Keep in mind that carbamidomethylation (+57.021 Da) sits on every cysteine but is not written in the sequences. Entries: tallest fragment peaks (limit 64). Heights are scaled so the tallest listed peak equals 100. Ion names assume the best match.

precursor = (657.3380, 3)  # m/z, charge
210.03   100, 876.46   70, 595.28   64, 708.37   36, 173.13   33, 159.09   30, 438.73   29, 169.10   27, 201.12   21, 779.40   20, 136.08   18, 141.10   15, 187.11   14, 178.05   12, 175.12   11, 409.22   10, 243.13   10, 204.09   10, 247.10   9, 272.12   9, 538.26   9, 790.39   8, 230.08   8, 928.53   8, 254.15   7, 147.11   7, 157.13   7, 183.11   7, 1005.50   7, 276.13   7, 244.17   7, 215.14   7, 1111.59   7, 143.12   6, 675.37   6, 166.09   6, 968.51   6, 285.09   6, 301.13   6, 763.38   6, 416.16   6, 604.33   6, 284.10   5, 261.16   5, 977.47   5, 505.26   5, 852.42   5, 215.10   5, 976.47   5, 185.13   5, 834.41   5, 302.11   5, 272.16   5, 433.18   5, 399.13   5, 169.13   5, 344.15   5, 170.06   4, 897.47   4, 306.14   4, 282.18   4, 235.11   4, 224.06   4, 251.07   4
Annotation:
- 175.12: y1+ +R
- 409.22: y3+ +YA
- 538.26: y4+ +E
- 595.28: y5+ +G
- 708.37: y6+ +I
- 779.40: y7+ +A
- 876.46: y8+ +P
- 438.73: y8++
- 1005.50: y9+ +E
- 201.12: b2+ +LS
- 272.16: b3+ +A
- 852.42: b8+
- 183.11: b2-H2O+
- 254.15: b3-H2O+
- 763.38: b7-H2O+
- 834.41: b8-H2O+
- 173.13: a2+
- 244.17: a3+
- 141.10: internal PA-CO
- 157.13: internal AL-CO
- 169.10: internal PA
- 185.13: internal AL
- 215.14: internal LE-CO
- 235.11: internal YA
- 243.13: internal LE
- 276.13: internal FQ
- 282.18: internal PAI
- 306.14: internal SAF
- 136.08: imm(Y)
Ranked matches:
1. LSAFFQSALEPAIGEYAR [confident]
PTMs: none
Elemental formula: C91H136N22O27
Precursor mass error: -1.2 ppm
Matched intensity: 57%
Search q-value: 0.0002
From protein: Arachidonate 5-lipoxygenase (PLOB_00035585, A0ABN8N1B6)
Residues: 122-139
Residues whose order the peaks leave open: L1-S2, F4-A8, Y16-A17

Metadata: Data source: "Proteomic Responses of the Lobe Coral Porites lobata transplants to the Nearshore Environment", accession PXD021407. In terms of species, the sample is from Porites lobata. Sample details: material: coral fragment; extract: host S9 post-mitochondrial protein fraction, tryptic digest. Proteins were cut into peptides with trypsin. Acquisition details: instrument Q Exactive, fragmentation HCD.